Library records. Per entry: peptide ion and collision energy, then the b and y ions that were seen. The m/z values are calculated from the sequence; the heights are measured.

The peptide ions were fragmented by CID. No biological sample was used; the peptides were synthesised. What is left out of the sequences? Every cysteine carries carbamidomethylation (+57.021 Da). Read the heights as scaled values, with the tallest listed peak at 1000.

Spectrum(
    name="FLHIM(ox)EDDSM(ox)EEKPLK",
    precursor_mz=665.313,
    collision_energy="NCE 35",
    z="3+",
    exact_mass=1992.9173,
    peaks=[(199.613,1,"b_3++"),(243.176,22,"y_4++"),(256.155,1,"b_4++"),(260.197,24,"y_2"),(261.160,76,"b_2"),(307.697,16,"y_5++"),(329.673,17,"b_5++"),(357.250,270,"y_3"),(372.219,25,"y_6++"),(394.194,1,"b_6++"),(398.219,415,"b_3"),(445.736,53,"y_7++"),(485.345,252,"y_4"),(489.252,696,"y_8++"),(509.221,47,"b_8++"),(511.303,137,"b_4"),(546.766,318,"y_9++"),(552.737,77,"b_9++"),(604.279,87,"y_10++"),(614.387,151,"y_5"),(626.255,39,"b_10++"),(658.338,54,"b_5"),(668.800,8,"y_11++"),(690.776,51,"b_11++"),(742.318,442,"y_12++"),(743.430,393,"y_6"),(755.297,96,"b_12++"),(787.381,68,"b_6"),(798.860,822,"y_13++"),(819.345,44,"b_13++"),(867.390,1000,"y_14++"),(867.871,1000,"b_14++"),(890.465,77,"y_7"),(902.408,180,"b_7"),(924.413,348,"b_15++"),(977.497,44,"y_8"),(1017.435,403,"b_8"),(1092.524,26,"y_9"),(1104.467,74,"b_9"),(1207.551,15,"y_10"),(1251.502,41,"b_10"),(1336.594,10,"y_11"),(1380.545,32,"b_11"),(1483.629,6,"y_12"),(1509.587,49,"b_12"),(1637.682,1,"b_13")]
)

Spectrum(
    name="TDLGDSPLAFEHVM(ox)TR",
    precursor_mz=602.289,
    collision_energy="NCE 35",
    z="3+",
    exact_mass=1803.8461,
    peaks=[(175.119,6,"y_1"),(212.105,1,"y_3++"),(217.082,80,"b_2"),(276.167,5,"y_2"),(330.166,56,"b_3"),(330.168,56,"y_5++"),(387.187,19,"b_4"),(394.690,2,"y_6++"),(423.202,9,"y_3"),(468.224,16,"y_7++"),(502.214,43,"b_5"),(503.742,24,"y_8++"),(522.270,8,"y_4"),(560.284,5,"y_9++"),(589.246,20,"b_6"),(608.811,44,"y_10++"),(642.299,2,"b_12++"),(652.327,183,"y_11++"),(659.329,12,"y_5"),(686.299,3,"b_7"),(691.833,3,"b_13++"),(709.840,141,"y_12++"),(738.351,916,"y_13++"),(765.351,1,"b_14++"),(788.372,18,"y_6"),(794.893,1000,"y_14++"),(799.383,6,"b_8"),(815.875,6,"b_15++"),(852.406,54,"y_15++"),(870.420,5,"b_9"),(935.440,7,"y_7"),(1006.477,6,"y_8"),(1017.489,2,"b_10"),(1119.562,1,"y_9"),(1146.531,1,"b_11"),(1216.614,1,"y_10")]
)

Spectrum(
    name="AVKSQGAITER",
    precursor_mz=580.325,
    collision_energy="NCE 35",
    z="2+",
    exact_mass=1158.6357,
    peaks=[(171.113,5,"b_2"),(175.119,52,"y_1"),(286.164,31,"b_6++"),(295.169,22,"y_5++"),(299.208,27,"b_3"),(304.162,36,"y_2"),(323.680,38,"y_6++"),(378.224,11,"b_8++"),(386.240,43,"b_4"),(387.709,20,"y_7++"),(405.209,52,"y_3"),(495.272,571,"y_9++"),(514.298,70,"b_5"),(518.293,62,"y_4"),(544.807,44,"y_10++"),(571.320,1000,"b_6"),(589.330,19,"y_5"),(642.357,6,"b_7"),(646.352,115,"y_6"),(755.441,26,"b_8"),(774.410,96,"y_7"),(856.489,10,"b_9"),(861.442,388,"y_8"),(985.531,46,"b_10"),(989.537,69,"y_9")]
)

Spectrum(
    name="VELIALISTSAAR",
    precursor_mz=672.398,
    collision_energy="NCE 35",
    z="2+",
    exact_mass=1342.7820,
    peaks=[(229.118,89,"b_2"),(246.156,115,"y_2"),(296.656,3,"y_6++"),(317.193,270,"y_3"),(342.202,163,"b_3"),(353.198,3,"y_7++"),(404.225,492,"y_4"),(445.259,3,"y_9++"),(455.286,143,"b_4"),(505.273,615,"y_5"),(526.324,230,"b_5"),(558.343,60,"y_11++"),(592.305,1000,"y_6"),(622.864,11,"y_12++"),(639.408,620,"b_6"),(705.389,644,"y_7"),(752.492,809,"b_7"),(818.473,402,"y_8"),(839.524,385,"b_8"),(889.510,503,"y_9"),(940.571,115,"b_9"),(1002.594,142,"y_10"),(1027.603,141,"b_10"),(1098.641,36,"b_11"),(1115.678,111,"y_11"),(1169.678,84,"b_12")]
)